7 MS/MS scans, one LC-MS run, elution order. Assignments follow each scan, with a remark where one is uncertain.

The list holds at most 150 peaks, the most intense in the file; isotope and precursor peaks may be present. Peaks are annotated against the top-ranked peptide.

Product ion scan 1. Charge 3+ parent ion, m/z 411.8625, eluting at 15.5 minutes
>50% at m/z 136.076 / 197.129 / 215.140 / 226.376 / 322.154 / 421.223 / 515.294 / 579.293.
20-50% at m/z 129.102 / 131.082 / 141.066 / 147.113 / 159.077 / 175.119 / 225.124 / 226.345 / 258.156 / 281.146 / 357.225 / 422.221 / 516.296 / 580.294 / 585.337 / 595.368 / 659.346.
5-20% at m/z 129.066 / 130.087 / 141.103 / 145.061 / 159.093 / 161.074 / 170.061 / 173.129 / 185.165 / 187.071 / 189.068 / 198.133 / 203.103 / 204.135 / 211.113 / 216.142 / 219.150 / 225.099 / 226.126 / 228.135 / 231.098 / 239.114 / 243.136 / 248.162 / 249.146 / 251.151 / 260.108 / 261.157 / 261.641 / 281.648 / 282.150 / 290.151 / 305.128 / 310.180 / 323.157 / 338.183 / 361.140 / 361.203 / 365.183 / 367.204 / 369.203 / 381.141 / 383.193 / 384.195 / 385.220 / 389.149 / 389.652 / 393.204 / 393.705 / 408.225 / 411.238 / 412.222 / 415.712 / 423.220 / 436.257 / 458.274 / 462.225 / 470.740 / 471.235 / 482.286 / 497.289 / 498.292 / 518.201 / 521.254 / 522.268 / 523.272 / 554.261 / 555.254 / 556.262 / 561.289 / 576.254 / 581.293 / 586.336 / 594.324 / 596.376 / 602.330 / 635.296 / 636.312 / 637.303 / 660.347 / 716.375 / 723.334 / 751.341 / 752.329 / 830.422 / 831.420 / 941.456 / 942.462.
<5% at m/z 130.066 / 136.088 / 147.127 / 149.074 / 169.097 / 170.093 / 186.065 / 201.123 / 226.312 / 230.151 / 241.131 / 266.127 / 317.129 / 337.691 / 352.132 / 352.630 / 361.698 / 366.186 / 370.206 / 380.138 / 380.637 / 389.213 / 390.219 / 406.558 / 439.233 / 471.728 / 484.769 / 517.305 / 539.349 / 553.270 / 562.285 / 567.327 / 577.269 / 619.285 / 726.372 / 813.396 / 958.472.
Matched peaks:
147.113 → y1
248.162 → y2
385.220 → y3
585.337 → y5
716.375 → y6
830.422 → y7
415.712 → y7++
958.472 → y8
145.061 → b2
518.201 → b5
129.102 → y1-H2O
130.087 → y1-NH3
230.151 → y2-H2O
367.204 → y3-H2O
567.327 → y5-H2O
813.396 → y7-NH3
941.456 → y8-NH3
470.740 → y8-H2O++
471.235 → y8-NH3++
586.336 → y5 13C
831.420 → y7 13C
942.462 → y8-NH3 13C
Likeliest peptide: SGMQNMSIHTK (high, 90%)
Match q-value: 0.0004
Precursor neutral mass: 1232.566 Da

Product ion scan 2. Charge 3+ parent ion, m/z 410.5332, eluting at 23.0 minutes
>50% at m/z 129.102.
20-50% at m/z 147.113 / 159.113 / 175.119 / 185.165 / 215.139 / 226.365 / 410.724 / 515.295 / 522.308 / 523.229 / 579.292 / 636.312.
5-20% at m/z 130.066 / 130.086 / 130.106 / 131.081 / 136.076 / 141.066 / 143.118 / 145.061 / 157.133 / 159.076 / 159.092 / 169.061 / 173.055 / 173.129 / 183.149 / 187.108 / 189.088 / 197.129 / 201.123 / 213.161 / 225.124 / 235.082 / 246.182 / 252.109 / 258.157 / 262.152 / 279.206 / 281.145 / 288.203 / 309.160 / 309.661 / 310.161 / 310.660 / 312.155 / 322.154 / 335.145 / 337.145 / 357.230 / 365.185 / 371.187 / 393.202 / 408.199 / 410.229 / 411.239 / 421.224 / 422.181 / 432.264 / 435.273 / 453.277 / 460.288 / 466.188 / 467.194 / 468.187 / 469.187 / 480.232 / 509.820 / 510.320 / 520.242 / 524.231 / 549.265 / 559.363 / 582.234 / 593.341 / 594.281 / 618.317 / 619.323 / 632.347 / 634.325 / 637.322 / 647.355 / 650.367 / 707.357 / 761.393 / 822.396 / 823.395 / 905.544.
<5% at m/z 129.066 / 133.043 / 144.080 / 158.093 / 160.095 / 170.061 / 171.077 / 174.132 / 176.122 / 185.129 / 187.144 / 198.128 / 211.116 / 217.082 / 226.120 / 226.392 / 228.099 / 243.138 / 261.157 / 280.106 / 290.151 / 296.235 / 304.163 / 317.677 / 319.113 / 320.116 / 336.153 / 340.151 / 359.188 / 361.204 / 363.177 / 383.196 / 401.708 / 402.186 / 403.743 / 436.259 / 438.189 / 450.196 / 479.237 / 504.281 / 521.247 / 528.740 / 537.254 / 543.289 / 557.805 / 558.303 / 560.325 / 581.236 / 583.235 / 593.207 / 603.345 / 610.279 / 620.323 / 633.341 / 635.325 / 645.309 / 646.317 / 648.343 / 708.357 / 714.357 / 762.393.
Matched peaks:
175.119 → y1
262.152 → y2
422.181 → y3
523.229 → y4
636.312 → y5
822.396 → y6
480.232 → y7++
537.254 → y8++
408.199 → b3
594.281 → b4
707.357 → b5
158.093 → y1-NH3
309.661 → y5-H2O++
528.740 → y8-NH3++
129.102 → a1
438.189 → int. NHW
133.043 → imm. C(cam)
159.092 → imm. W
130.106 → a1 13C
160.095 → imm. W 13C
176.122 → y1 13C
310.161 → y5-H2O++ 13C
524.231 → y4 13C
708.357 → b5 13C
823.395 → y6 13C
Likeliest peptide: [+57.0215]-VNHWLTC[+57.0215]SR (moderate, 70%)
Precursor neutral mass: 1228.578 Da

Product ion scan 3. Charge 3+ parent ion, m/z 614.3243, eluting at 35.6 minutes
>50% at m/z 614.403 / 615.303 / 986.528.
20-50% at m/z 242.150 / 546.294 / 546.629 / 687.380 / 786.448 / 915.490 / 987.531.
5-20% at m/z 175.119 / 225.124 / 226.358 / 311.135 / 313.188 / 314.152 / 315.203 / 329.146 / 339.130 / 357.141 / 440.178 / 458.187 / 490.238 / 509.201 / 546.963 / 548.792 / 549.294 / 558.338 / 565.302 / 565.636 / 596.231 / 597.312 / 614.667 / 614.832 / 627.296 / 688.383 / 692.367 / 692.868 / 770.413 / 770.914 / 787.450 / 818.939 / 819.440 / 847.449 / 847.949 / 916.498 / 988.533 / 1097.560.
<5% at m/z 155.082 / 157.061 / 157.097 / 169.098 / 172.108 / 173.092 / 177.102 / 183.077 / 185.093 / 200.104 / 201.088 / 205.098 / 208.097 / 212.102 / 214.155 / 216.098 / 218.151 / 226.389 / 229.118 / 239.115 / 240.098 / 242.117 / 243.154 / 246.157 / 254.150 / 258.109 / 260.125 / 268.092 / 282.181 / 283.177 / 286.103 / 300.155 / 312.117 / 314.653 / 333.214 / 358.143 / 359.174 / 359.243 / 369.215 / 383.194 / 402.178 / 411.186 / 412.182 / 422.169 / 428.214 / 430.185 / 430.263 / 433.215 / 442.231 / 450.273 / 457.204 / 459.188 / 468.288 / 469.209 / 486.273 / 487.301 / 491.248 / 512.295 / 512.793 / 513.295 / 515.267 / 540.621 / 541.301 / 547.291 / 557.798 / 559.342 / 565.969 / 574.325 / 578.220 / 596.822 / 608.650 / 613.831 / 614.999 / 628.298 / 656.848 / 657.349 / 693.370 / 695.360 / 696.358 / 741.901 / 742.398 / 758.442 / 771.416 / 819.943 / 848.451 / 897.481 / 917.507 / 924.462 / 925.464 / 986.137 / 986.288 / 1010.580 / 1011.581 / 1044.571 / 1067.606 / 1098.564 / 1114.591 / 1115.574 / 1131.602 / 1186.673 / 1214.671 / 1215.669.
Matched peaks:
175.119 → y1
433.215 → y5
490.238 → y6
627.296 → y7
314.152 → y7++
924.462 → y10
656.848 → y13++
692.367 → y14++
741.901 → y15++
770.413 → y16++
818.939 → y17++
546.294 → y17+++
847.449 → y18++
565.302 → y18+++
205.098 → b2
359.174 → b4
1214.671 → b12
177.102 → a2
1186.673 → a12
608.650 → precursor-NH3+++
314.653 → y7++ 13C
546.629 → y17+++ 13C
546.963 → y17+++ 13C2
565.636 → y18+++ 13C
565.969 → y18+++ 13C2
628.298 → y7 13C
657.349 → y13++ 13C
692.868 → y14++ 13C
693.370 → y14++ 13C2
742.398 → y15++ 13C
770.914 → y16++ 13C
771.416 → y16++ 13C2
819.440 → y17++ 13C
819.943 → y17++ 13C2
847.949 → y18++ 13C
848.451 → y18++ 13C2
925.464 → y10 13C
1215.669 → b12 13C
Likeliest peptide: FGPGVAFR[+14.0157]APSIHGGSGGR (high, 85%)
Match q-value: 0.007
Precursor neutral mass: 1839.951 Da

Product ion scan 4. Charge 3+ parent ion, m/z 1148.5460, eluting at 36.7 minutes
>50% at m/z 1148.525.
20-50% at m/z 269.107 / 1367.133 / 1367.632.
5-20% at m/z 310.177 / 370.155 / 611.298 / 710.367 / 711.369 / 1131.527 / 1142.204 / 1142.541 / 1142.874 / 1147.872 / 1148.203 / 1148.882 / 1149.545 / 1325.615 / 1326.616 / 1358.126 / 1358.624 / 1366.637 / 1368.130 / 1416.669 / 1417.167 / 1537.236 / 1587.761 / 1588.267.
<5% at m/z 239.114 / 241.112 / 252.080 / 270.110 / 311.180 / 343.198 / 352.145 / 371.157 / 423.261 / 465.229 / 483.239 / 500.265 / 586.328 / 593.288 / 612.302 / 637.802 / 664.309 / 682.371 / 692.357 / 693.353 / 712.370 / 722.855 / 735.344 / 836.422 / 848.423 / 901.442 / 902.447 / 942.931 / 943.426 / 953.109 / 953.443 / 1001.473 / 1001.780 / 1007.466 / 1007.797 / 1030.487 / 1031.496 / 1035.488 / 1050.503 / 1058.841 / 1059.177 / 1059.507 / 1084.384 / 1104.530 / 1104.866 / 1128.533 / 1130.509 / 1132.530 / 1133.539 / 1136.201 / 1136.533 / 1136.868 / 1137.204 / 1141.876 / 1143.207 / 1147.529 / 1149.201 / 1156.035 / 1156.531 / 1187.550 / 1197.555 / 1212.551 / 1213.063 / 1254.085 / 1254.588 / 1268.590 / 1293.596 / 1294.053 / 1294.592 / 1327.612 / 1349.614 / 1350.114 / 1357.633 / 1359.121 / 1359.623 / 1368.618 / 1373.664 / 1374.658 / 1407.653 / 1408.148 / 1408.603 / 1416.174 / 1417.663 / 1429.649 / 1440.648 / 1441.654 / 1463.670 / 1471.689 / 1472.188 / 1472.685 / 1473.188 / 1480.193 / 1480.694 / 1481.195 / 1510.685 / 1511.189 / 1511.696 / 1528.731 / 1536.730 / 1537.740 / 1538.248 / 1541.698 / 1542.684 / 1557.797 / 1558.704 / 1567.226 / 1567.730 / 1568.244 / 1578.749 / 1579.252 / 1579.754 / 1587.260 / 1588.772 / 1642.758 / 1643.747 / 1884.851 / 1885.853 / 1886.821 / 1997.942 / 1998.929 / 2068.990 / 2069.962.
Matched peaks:
310.177 → y2
423.261 → y3
586.328 → y4
901.442 → y7
1030.487 → y8
1131.527 → y9
1268.590 → y10
1325.615 → y11
1440.648 → y12
1541.698 → y13
1642.758 → y14
1884.851 → y16
942.931 → y16++
1997.942 → y17
2068.990 → y18
1366.637 → y24++
1416.174 → y25++
1480.193 → y26++
1536.730 → y27++
1587.260 → y28++
269.107 → b2
370.155 → b3
483.239 → b4
611.298 → b5
710.367 → b6
1050.503 → b9
1187.550 → b10
637.802 → b11++
1373.664 → b12
722.855 → b13++
1557.797 → b14
836.422 → b15++
1156.035 → b21++
1357.633 → y24-H2O++
1358.126 → y24-NH3++
1407.653 → y25-NH3++
1471.689 → y26-NH3++
1578.749 → y28-NH3++
352.145 → b3-H2O
465.229 → b4-H2O
593.288 → b5-H2O
692.357 → b6-H2O
1197.555 → b22-H2O++
241.112 → a2
682.371 → a6
1141.876 → precursor-H2O+++
1142.204 → precursor-NH3+++
1147.872 → precursor+++
239.114 → int. HT
343.198 → int. TLQ
664.309 → int. PENHSV
270.110 → b2 13C
311.180 → y2 13C
371.157 → b3 13C
612.302 → b5 13C
711.369 → b6 13C
712.370 → b6 13C2
902.447 → y7 13C
943.426 → y16++ 13C
1031.496 → y8 13C
1132.530 → y9 13C
1133.539 → y9 13C2
1142.541 → precursor-NH3+++ 13C
1142.874 → precursor-NH3+++ 13C2
1143.207 → precursor-NH3+++ 13C3
1148.203 → precursor+++ 13C
1156.531 → b21++ 13C
1326.616 → y11 13C
1327.612 → y11 13C2
1358.624 → y24-NH3++ 13C
1359.121 → y24-NH3++ 13C2
1359.623 → y24-NH3++ 13C3
1367.133 → y24++ 13C
1367.632 → y24++ 13C2
1368.130 → y24++ 13C3
1374.658 → b12 13C
1408.148 → y25-NH3++ 13C
1416.669 → y25++ 13C
1417.167 → y25++ 13C2
1417.663 → y25++ 13C3
1441.654 → y12 13C
1472.188 → y26-NH3++ 13C
1472.685 → y26-NH3++ 13C2
1473.188 → y26-NH3++ 13C3
1480.694 → y26++ 13C
1481.195 → y26++ 13C2
1537.236 → y27++ 13C
1537.740 → y27++ 13C2
1538.248 → y27++ 13C3
1579.252 → y28-NH3++ 13C
1579.754 → y28-NH3++ 13C2
1587.761 → y28++ 13C
1588.267 → y28++ 13C2
1588.772 → y28++ 13C3
1643.747 → y14 13C
1885.853 → y16 13C
1998.929 → y17 13C
Likeliest peptide: MHTLQVPENHSVALNQTTN[+0.9840]GHTESNNYIYK via the M+2 peak (high, 90%)
Precursor neutral mass: 3442.616 Da (M+2 peak)

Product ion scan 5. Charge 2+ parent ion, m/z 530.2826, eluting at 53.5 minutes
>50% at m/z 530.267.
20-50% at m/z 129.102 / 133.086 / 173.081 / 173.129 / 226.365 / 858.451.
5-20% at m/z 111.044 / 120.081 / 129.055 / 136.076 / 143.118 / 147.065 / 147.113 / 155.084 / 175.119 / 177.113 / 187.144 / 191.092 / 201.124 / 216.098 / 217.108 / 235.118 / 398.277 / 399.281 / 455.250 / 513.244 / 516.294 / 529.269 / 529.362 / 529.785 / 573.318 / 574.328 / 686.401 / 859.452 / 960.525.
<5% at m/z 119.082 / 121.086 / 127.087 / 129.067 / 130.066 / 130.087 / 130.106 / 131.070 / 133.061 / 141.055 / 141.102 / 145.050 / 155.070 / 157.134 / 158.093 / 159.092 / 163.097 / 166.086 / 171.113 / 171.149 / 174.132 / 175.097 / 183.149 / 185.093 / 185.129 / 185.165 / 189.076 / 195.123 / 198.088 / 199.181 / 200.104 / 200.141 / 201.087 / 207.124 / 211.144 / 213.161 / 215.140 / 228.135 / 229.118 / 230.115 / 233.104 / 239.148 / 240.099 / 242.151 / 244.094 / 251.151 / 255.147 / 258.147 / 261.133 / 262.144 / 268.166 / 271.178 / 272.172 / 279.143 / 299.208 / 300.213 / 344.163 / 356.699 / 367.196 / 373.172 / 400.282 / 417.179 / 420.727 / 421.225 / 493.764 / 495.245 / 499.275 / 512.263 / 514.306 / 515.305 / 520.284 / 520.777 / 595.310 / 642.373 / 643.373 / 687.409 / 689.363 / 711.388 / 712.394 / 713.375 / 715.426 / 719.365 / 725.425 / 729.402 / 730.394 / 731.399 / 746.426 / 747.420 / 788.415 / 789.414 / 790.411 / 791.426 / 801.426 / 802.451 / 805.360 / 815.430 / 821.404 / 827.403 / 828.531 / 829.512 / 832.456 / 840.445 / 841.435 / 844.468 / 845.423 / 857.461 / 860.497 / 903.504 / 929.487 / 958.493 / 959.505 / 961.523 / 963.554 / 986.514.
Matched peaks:
175.119 → y1
272.172 → y2
516.294 → y4
573.318 → y5
686.401 → y6
801.426 → y7
858.451 → y8
201.124 → b2
258.147 → b3
373.172 → b4
158.093 → y1-NH3
255.147 → y2-NH3
840.445 → y8-H2O
420.727 → y8-H2O++
173.129 → a2
520.777 → precursor-H2O++
529.785 → precursor++
268.166 → int. LGP
120.081 → imm. F
121.086 → imm. F 13C
174.132 → a2 13C
421.225 → y8-H2O++ 13C
687.409 → y6 13C
859.452 → y8 13C
Likeliest peptide: SLGDLGPFPR via the M+1 peak (high, 90%)
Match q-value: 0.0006
Precursor neutral mass: 1058.551 Da (M+1 peak)

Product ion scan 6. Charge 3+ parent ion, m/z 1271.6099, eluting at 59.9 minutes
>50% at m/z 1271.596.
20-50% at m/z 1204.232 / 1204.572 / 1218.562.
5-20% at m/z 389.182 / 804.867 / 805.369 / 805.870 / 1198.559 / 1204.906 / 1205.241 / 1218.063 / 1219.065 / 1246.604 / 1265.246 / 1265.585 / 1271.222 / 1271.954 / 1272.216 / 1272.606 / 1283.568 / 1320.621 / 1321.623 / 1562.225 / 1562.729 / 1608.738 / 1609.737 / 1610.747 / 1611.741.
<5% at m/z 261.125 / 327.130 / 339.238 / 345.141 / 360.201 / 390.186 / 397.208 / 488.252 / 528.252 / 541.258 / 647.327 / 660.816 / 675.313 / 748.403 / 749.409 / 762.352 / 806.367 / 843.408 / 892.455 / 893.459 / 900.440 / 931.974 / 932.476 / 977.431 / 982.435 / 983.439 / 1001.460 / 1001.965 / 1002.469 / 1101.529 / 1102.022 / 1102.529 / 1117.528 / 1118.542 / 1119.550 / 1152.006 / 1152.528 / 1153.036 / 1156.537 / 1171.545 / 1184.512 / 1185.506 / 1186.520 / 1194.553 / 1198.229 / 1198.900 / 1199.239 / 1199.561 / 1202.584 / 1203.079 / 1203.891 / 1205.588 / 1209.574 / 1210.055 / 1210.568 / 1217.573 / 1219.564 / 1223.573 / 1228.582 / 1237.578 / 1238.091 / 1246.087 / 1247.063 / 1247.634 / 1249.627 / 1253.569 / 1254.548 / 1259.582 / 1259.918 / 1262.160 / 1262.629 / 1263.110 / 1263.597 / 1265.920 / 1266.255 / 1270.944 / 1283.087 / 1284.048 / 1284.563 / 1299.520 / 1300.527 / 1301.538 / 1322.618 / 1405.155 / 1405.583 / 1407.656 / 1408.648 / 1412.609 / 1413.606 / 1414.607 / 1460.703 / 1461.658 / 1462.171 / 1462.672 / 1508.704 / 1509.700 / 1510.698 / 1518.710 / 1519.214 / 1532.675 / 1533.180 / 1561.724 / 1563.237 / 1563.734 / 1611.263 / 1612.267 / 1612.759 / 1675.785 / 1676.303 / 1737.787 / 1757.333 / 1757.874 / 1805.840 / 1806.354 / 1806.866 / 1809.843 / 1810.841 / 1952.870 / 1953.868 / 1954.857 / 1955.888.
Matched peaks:
360.201 → y4
647.327 → y6
762.352 → y7
1223.573 → y12
1320.621 → y13
660.816 → y13++
1407.656 → y14
1508.704 → y15
1609.737 → y16
805.369 → y16++
1809.843 → y18
1283.087 → y25++
339.238 → b3
748.403 → b6
892.455 → b8
1118.542 → b10
900.440 → b16++
1001.460 → b18++
1101.529 → b20++
1202.584 → b22++
1246.087 → b23++
1237.578 → b23-NH3++
1265.246 → precursor-NH3+++
749.409 → b6 13C
805.870 → y16++ 13C
806.367 → y16++ 13C2
893.459 → b8 13C
1001.965 → b18++ 13C
1002.469 → b18++ 13C2
1102.022 → b20++ 13C
1102.529 → b20++ 13C2
1119.550 → b10 13C
1203.079 → b22++ 13C
1265.585 → precursor-NH3+++ 13C
1265.920 → precursor-NH3+++ 13C2
1266.255 → precursor-NH3+++ 13C3
1321.623 → y13 13C
1322.618 → y13 13C2
1408.648 → y14 13C
1509.700 → y15 13C
1510.698 → y15 13C2
1610.747 → y16 13C
1611.741 → y16 13C2
1810.841 → y18 13C
Likeliest peptide: KPLFFDGSPEKPPEDDSDSLTTSPSSSSLDTWGAGR via the M+2 peak (high, 90%)
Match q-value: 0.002
Precursor neutral mass: 3811.808 Da (M+2 peak)

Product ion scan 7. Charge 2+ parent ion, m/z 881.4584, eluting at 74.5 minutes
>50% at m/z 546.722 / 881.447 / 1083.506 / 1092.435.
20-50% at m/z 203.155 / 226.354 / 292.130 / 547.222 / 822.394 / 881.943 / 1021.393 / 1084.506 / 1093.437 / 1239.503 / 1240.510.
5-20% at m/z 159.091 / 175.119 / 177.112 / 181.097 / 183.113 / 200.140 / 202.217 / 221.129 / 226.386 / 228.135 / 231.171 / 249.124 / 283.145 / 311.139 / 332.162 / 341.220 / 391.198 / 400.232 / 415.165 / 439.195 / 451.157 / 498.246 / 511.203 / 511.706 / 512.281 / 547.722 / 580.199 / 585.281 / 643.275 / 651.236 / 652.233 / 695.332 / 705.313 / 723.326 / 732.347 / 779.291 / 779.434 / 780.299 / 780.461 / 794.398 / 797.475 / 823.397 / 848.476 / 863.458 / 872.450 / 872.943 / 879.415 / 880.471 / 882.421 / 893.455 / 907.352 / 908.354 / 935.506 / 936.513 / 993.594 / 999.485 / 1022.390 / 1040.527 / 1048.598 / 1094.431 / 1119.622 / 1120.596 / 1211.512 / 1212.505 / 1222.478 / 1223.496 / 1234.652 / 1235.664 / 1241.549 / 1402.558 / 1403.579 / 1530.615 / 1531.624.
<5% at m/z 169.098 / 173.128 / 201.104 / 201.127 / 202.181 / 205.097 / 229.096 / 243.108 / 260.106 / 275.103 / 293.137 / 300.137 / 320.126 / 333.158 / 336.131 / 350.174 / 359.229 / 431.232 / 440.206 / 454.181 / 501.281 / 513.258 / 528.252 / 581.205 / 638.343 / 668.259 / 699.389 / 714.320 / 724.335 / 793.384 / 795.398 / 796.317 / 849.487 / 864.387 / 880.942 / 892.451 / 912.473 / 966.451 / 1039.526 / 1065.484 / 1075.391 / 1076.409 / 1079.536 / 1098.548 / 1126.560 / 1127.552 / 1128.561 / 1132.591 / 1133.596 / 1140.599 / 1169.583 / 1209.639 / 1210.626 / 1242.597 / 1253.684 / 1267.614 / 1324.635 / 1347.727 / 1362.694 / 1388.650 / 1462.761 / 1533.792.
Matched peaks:
175.119 → y1
400.232 → y3
501.281 → y4
638.343 → y5
848.476 → y7
935.506 → y8
1048.598 → y9
1119.622 → y10
1234.652 → y11
1347.727 → y12
1462.761 → y13
1533.792 → y14
300.137 → b3
415.165 → b4
528.252 → b5
643.275 → b6
714.320 → b7
1362.694 → b13
794.398 → b15++
201.104 → a2
872.450 → precursor-H2O++
881.447 → precursor++
849.487 → y7 13C
881.943 → precursor++ 13C
936.513 → y8 13C
1235.664 → y11 13C
Likeliest peptide: PMADLDALSPIHTPQR (high, 90%)
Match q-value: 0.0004
Precursor neutral mass: 1760.902 Da

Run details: The sample comes from Homo sapiens. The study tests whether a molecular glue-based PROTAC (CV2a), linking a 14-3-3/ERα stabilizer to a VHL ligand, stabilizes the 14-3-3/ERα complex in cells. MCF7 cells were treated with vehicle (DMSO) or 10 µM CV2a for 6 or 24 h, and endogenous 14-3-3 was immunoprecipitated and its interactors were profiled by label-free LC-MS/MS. The sample: strain: MCF7; material: cells; extract: pan-14-3-3 immunoprecipitation. The protease used was trypsin. Spectra were recorded on Orbitrap Exploris 480 using HCD fragmentation.